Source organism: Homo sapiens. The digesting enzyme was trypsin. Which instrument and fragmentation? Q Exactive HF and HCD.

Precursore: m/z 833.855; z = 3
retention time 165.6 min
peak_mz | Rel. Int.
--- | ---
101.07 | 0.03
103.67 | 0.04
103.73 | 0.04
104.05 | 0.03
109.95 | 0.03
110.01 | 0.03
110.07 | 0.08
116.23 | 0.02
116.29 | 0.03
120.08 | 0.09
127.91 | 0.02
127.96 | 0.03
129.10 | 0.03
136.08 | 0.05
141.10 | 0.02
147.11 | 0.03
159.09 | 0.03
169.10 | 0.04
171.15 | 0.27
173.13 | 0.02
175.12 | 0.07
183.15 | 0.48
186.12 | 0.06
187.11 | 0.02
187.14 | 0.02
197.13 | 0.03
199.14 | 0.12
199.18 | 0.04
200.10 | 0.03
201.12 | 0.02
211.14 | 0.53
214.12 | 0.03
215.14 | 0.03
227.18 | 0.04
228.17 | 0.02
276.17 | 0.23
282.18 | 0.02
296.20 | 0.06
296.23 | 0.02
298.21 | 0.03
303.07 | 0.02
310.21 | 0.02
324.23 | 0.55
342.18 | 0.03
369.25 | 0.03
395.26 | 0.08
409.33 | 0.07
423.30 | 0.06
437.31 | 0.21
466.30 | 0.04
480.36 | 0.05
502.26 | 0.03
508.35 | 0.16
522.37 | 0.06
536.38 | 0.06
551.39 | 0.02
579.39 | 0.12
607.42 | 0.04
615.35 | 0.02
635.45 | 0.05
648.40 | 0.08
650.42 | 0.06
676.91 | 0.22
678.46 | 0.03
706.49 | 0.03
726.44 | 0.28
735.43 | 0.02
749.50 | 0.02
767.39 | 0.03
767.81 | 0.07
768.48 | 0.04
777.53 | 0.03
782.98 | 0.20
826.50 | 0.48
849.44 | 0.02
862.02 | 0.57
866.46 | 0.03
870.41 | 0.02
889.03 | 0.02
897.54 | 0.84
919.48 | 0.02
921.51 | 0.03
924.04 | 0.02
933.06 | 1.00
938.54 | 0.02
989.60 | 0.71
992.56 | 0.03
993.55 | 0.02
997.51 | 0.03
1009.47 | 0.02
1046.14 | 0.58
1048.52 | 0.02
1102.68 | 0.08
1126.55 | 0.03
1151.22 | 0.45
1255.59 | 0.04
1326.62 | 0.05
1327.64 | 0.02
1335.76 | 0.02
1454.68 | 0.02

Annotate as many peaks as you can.
175.12	y1+
276.17	y2+
502.26	y4+
615.35	y5+
648.40	y12++
676.91	y13++
726.44	y14++
782.98	y15++
826.50	y16++
862.02	y17++
897.54	y18++
933.06	y19++
989.60	y20++
1046.14	y21++
1102.68	y22++
1151.22	y23++
767.81	y23+++
199.14	b2+
296.20	b3+
522.37	b5+
635.45	b6+
706.49	b7+
777.53	b8+
938.54	y8-NH3+
924.04	y19-H2O++
171.15	a2+
173.13	internal SL-CO
183.15	internal PI-CO
197.13	internal VP
199.18	internal IL-CO
201.12	internal SL
211.14	internal PI
227.18	internal IL
298.21	internal LLA
310.21	internal VPI
324.23	internal PIL
369.25	internal LLAA
423.30	internal VPIL
437.31	internal PILL
508.35	internal PILLA
579.39	internal PILLAA

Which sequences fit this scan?
VVPILLAAASLVGGGLIALRLPETR, near certain
Looks chimeric with: NVQAEEMVEFSSGLK [z=2] - y1+ 147.11, b2+ 214.12, b3+ 342.18, y7+ 767.39, y8+ 866.46, y9+ 997.51, y10+ 1126.55, y11+ 1255.59